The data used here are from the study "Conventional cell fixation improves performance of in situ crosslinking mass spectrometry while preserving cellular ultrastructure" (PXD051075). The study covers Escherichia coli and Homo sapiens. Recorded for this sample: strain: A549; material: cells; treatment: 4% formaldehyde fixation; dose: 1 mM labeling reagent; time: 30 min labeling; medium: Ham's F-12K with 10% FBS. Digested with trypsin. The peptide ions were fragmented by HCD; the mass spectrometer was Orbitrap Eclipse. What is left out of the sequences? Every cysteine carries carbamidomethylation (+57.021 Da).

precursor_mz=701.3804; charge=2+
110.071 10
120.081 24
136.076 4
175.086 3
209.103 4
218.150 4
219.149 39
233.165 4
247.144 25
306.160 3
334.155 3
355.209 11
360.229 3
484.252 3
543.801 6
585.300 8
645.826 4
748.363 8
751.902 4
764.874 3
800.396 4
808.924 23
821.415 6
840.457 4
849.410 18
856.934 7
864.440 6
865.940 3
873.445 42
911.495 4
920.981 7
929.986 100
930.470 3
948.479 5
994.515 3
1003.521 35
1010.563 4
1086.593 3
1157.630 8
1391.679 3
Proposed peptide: not identified
Observed mass: 1400.746 Da